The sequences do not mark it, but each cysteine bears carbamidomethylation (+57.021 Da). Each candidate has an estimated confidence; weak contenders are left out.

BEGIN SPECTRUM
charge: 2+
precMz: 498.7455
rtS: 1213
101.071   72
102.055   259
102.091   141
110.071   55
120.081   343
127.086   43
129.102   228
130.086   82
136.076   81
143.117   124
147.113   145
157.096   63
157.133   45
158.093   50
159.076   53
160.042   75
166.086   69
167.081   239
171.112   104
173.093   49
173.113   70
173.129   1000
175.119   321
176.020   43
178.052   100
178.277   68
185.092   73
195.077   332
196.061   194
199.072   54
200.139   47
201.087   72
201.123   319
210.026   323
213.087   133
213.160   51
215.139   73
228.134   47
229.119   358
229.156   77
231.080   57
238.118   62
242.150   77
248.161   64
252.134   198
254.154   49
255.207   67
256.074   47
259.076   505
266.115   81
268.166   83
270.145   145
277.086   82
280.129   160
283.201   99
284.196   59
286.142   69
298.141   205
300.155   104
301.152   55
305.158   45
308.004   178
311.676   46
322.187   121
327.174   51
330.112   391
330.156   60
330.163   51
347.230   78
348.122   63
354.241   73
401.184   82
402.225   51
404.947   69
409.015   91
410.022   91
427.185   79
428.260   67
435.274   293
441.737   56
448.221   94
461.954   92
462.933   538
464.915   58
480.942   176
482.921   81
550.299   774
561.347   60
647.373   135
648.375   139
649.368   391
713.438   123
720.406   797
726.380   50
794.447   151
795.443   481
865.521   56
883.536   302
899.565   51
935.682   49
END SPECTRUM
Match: EM[Oxidation]AVDLFR
Est. probability: 0.99
Mods: oxidation on M2; Intensity explained: 31%; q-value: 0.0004; Source protein: Protein SPMIP7 (SPMIP7, A4D263); Protein positions: 403-410; Organism: Homo sapiens; Observed mass: 995.476 Da
Labelled peaks: a1 102.055, F immonium 120.081, y1-NH3 158.093, y1 175.119, b2-CH4SO 213.087, b2-H2O 259.076, b2 277.086, internal AVD 286.142, y2-NH3 305.158, y2 322.187, b3-H2O 330.112, b3 348.122, y3 435.274, y4 550.299, y5 649.368, y6 720.406

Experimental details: The sample derives from Homo sapiens. Hypotonic sperm lysis, reduction/alkylation, HCl acid extraction and TCA precipitation of protamines; SDS-PAGE protamine 1/2 bands digested with trypsin, chymotrypsin or elastase; nanoLC C18 30 min gradient, Orbitrap Fusion Lumos data-dependent MS/MS. Experimental condition: material: sperm; extract: acid-extracted protamines, gel bands of protamine 1 and 2. Proteolytic enzyme: trypsin. These spectra were measured on Orbitrap Fusion Lumos.